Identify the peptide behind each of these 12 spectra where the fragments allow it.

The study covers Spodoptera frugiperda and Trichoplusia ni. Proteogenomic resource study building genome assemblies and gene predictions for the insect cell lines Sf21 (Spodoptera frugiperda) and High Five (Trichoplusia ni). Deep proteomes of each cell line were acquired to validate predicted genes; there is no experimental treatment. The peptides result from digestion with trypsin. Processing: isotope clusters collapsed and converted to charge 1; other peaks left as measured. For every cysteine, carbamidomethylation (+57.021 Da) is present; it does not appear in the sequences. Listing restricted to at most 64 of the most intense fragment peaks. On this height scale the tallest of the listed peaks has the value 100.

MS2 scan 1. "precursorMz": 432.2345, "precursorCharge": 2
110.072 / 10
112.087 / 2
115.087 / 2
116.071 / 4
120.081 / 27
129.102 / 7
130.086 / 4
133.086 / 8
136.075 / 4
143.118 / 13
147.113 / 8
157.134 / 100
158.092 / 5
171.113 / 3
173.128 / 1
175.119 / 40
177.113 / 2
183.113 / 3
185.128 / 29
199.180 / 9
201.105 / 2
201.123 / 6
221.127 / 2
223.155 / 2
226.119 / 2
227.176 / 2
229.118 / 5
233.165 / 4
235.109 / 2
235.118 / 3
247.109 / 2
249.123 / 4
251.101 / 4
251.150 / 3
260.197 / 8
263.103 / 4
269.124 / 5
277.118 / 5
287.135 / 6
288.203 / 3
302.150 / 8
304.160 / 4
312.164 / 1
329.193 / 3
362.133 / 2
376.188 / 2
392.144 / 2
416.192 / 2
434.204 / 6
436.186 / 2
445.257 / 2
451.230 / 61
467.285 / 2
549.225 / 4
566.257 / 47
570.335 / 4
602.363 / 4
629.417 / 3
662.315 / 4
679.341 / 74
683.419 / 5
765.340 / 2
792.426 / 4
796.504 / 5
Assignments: {"175.119": "y1", "304.160": "y2", "451.230": "y3", "566.257": "y4", "679.341": "y5", "792.426": "y6", "185.128": "b2", "158.092": "y1-NH3", "287.135": "y2-NH3", "434.204": "y3-NH3", "549.225": "y4-NH3", "662.315": "y5-NH3", "157.134": "a2", "199.180": "int(LL-CO)", "201.123": "int(LD-CO)", "227.176": "int(LL)", "229.118": "int(LD)", "235.109": "int(DF-CO)", "249.123": "int(FE-CO)", "263.103": "int(DF)", "277.118": "int(FE)", "376.188": "int(LDF)", "392.144": "int(DFE)", "112.087": "imm. R-NH3", "120.081": "imm. F"}
Peptide matches: {"ALLDFER": 0.98}
Molecular formula: C39H62N10O12
Monoisotopic mass: 862.4549 Da
Share of listed intensity explained: 75%

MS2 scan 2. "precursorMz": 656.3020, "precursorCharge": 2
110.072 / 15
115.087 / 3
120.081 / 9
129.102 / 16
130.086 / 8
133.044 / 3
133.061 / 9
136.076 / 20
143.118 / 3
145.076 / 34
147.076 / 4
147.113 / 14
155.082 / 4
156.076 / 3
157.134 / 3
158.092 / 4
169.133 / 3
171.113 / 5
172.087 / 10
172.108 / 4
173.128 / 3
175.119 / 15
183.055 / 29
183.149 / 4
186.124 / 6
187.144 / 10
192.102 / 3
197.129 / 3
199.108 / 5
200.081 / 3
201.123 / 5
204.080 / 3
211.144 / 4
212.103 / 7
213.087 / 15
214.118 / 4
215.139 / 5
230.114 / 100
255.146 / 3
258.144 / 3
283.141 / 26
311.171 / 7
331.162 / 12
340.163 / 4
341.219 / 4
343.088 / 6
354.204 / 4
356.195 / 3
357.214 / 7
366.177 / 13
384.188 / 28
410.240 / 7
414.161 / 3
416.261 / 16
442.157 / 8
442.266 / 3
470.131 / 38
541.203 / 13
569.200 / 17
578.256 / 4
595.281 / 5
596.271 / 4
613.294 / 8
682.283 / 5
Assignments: no assignments
Peptide matches: none found

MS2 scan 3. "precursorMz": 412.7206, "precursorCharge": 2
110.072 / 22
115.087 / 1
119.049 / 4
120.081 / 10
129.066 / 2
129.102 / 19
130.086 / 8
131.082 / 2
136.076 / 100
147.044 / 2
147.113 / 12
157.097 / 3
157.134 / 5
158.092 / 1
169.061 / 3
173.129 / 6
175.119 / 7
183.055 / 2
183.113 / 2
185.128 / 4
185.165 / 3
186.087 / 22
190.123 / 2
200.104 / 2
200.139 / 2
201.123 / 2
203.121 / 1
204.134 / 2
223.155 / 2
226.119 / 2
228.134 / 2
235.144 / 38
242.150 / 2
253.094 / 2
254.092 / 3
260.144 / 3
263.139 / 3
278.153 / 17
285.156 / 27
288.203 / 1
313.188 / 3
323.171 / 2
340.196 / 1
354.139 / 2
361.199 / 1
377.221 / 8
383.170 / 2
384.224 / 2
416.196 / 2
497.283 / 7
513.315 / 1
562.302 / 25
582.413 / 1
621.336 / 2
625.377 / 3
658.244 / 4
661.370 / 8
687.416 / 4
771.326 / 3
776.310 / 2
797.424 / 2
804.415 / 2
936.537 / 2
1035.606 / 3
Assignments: {"147.113": "y1", "278.153": "y2", "377.221": "y3", "562.302": "y5", "661.370": "y6", "263.139": "b2", "129.102": "y1-H2O", "130.086": "y1-NH3", "260.144": "y2-H2O", "235.144": "a2", "157.097": "int(VG)", "158.092": "int(GQ-CO)", "186.087": "int(GQ)", "200.139": "int(QV-CO)", "228.134": "int(QV)", "285.156": "int(VGQ)", "384.224": "int(VGQV)", "416.196": "int(GQVM)", "136.076": "imm. Y"}
Peptide matches: {"YVGQVMK": 0.80}

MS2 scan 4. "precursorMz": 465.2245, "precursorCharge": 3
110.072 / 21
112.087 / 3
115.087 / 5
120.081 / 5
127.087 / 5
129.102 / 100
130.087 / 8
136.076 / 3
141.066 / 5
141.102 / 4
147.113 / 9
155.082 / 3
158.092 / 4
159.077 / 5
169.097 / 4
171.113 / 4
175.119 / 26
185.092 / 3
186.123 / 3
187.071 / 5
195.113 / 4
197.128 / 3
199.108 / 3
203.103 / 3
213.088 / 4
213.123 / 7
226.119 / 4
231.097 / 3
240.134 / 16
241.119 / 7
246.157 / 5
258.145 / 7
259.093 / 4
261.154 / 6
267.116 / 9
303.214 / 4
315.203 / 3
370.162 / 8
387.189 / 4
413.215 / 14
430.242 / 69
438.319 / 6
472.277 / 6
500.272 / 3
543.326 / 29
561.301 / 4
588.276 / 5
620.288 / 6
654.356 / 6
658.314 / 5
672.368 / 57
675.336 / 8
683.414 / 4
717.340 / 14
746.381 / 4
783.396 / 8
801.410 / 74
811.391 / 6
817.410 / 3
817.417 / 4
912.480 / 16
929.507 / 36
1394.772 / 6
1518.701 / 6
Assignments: no assignments
Peptide matches: no confident match

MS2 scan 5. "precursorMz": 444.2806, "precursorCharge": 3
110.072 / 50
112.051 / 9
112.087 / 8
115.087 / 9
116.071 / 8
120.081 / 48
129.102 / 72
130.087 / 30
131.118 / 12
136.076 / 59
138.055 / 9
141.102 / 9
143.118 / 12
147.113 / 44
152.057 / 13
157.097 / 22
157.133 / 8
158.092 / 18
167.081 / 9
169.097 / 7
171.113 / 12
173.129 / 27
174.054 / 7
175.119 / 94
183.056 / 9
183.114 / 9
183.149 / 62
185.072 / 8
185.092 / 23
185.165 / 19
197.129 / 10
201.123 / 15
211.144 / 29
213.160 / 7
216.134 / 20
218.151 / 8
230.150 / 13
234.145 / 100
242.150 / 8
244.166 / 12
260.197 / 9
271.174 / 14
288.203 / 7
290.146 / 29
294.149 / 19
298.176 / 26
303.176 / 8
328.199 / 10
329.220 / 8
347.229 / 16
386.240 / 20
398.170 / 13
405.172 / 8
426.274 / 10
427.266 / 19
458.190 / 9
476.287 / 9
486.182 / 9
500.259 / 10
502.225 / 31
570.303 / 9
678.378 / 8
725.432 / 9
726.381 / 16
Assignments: no assignments
Peptide matches: not identified

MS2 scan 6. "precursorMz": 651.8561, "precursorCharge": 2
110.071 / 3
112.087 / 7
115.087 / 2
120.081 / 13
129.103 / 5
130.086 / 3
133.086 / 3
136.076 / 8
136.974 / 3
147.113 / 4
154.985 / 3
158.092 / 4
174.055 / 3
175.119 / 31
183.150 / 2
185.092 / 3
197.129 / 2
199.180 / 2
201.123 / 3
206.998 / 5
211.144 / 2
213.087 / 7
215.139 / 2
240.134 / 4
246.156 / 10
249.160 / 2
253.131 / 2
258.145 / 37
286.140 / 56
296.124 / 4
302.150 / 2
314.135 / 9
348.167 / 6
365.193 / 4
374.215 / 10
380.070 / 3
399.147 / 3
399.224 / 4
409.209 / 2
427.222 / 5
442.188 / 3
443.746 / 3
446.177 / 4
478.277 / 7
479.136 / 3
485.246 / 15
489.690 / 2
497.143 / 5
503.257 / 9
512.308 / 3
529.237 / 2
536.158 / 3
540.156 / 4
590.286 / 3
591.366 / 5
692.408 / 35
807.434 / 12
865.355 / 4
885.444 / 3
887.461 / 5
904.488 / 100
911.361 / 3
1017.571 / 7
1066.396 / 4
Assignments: no assignments
Peptide matches: none found

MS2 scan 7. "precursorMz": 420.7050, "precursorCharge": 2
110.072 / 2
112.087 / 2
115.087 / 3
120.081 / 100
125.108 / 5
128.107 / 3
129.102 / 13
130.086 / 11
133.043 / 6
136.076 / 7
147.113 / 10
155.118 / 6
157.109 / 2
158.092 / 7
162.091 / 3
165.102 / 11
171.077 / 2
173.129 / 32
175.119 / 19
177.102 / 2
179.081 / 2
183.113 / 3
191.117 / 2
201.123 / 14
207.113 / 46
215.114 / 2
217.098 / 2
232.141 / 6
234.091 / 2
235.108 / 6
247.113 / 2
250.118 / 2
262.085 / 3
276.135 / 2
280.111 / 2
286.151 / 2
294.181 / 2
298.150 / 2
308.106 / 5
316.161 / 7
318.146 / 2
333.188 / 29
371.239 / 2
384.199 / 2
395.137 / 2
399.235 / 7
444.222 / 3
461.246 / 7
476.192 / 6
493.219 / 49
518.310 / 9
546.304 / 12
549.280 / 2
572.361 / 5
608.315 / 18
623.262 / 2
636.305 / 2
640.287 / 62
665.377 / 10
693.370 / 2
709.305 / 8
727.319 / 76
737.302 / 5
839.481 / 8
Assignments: {"175.119": "y1", "232.141": "y2", "333.188": "y3", "493.219": "y4", "247.113": "y4++", "640.287": "y5", "727.319": "y6", "201.123": "b2", "157.109": "y1-H2O", "158.092": "y1-NH3", "215.114": "y2-NH3", "316.161": "y3-NH3", "476.192": "y4-NH3", "623.262": "y5-NH3", "709.305": "y6-H2O", "183.113": "b2-H2O", "173.129": "a2", "207.113": "int(SF-CO)", "217.098": "int(SF-H2O)", "234.091": "int(CT-CO)", "235.108": "int(SF)", "262.085": "int(CT)", "280.111": "int(FC-CO)", "308.106": "int(FC)", "395.137": "int(SFC)", "112.087": "imm. R-NH3", "120.081": "imm. F", "133.043": "imm. C(cam)"}
Peptide matches: {"LSFCTGR": 0.98}
Molecular formula: C35H57N11O11S
Monoisotopic mass: 839.3960 Da
Share of listed intensity explained: 73%

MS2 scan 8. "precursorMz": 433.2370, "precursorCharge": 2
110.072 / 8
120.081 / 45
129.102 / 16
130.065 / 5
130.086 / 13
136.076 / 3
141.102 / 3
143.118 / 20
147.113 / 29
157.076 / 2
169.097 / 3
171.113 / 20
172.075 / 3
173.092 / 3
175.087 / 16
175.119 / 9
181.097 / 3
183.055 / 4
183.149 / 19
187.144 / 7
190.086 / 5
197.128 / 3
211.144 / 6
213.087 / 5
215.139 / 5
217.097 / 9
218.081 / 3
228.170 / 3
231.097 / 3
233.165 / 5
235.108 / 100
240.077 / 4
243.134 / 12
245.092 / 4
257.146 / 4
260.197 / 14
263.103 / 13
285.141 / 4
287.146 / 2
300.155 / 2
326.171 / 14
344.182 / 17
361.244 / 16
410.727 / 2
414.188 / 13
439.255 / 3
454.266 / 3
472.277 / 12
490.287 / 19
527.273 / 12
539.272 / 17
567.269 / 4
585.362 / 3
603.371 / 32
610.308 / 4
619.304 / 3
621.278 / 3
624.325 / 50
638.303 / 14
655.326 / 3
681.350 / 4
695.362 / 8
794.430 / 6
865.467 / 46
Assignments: {"147.113": "y1", "260.197": "y2", "361.244": "y3", "490.287": "y4", "603.371": "y5", "263.103": "b2", "129.102": "y1-H2O", "130.086": "y1-NH3", "472.277": "y4-H2O", "585.362": "y5-H2O", "245.092": "b2-H2O", "235.108": "a2", "865.467": "p", "187.144": "int(TI-CO)", "197.128": "int(TI-H2O)", "213.087": "int(ET-H2O)", "215.139": "int(TI)", "231.097": "int(ET)", "243.134": "int(IE)", "326.171": "int(IET-H2O)", "344.182": "int(IET)", "120.081": "imm. F"}
Peptide matches: {"DFIETIK": 0.85}
Molecular formula: C40H64N8O13
Monoisotopic mass: 864.4593 Da
Share of listed intensity explained: 57%

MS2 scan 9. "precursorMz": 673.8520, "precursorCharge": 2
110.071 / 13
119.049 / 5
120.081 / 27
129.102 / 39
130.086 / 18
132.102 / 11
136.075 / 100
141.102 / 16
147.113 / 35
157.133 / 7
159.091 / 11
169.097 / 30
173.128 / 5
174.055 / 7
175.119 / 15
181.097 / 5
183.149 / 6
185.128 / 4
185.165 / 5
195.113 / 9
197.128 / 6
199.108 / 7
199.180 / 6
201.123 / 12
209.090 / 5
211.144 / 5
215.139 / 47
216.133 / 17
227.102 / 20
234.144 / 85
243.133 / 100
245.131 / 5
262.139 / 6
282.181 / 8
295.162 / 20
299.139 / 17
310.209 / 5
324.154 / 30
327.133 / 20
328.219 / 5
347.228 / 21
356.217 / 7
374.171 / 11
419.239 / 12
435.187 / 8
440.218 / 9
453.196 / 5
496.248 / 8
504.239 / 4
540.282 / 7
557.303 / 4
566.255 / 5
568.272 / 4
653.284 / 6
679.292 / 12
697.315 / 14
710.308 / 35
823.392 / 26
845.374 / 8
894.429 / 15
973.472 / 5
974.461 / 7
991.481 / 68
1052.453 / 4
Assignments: no assignments
Peptide matches: unknown

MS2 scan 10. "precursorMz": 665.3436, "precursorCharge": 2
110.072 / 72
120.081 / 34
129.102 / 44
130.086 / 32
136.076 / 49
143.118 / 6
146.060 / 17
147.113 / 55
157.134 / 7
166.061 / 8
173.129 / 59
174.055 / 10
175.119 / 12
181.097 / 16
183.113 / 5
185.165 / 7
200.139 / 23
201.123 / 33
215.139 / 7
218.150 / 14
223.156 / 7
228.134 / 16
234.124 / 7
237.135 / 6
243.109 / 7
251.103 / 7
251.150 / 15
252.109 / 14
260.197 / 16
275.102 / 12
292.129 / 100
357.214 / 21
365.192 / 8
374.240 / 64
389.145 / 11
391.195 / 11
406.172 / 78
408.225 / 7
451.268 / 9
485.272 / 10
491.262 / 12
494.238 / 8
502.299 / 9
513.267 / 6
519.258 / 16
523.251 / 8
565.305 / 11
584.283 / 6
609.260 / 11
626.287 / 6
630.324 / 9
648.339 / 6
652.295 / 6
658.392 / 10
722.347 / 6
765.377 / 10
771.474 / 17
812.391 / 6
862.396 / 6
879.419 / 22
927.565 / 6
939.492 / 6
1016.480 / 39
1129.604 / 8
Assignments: {"147.113": "y1", "408.225": "y3", "228.134": "b2", "494.238": "b4", "722.347": "b6", "129.102": "y1-H2O", "130.086": "y1-NH3", "391.195": "y3-NH3", "200.139": "a2", "110.072": "imm. H", "120.081": "imm. F"}
Peptide matches: {"NIEHLDLSFNK": 0.70}

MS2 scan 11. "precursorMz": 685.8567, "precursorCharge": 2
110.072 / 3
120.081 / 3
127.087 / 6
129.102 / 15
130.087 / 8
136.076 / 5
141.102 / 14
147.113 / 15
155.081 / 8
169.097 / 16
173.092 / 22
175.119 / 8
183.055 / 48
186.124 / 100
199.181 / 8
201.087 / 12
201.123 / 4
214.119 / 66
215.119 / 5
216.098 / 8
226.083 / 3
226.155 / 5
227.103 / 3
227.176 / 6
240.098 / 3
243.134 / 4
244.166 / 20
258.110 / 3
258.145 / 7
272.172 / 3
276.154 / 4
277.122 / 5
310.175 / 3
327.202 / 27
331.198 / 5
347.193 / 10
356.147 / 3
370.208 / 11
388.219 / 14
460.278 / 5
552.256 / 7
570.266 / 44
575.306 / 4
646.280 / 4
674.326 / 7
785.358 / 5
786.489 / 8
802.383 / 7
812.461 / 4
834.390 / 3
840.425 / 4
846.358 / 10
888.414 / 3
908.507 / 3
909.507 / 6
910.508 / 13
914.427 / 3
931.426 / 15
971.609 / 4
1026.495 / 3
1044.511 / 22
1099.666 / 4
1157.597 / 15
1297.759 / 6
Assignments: no assignments
Peptide matches: unknown

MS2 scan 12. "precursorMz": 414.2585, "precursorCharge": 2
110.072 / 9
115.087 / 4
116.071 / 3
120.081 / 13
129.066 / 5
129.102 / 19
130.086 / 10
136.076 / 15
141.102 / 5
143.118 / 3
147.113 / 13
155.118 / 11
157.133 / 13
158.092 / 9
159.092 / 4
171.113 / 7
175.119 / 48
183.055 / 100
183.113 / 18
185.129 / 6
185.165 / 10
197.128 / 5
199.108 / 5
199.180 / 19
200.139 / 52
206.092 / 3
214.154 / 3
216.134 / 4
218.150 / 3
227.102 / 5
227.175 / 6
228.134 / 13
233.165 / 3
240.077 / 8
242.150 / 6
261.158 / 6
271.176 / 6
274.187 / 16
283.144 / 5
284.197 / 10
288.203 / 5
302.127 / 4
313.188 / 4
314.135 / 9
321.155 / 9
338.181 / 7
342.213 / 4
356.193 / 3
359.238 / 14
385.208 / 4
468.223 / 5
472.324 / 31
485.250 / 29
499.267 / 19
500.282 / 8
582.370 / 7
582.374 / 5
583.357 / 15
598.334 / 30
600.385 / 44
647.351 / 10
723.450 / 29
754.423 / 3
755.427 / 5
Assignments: {"175.119": "y1", "288.203": "y2", "359.238": "y3", "472.324": "y4", "600.385": "y5", "228.134": "b2", "356.193": "b3", "158.092": "y1-NH3", "271.176": "y2-NH3", "342.213": "y3-NH3", "583.357": "y5-NH3", "338.181": "b3-H2O", "200.139": "a2", "313.188": "int(QLA)"}
Peptide matches: {"NLQLAIR": 0.40, "NLQLALR": 0.40, "NIQLALR": 0.05}
The I/L forms fit the peaks equally well.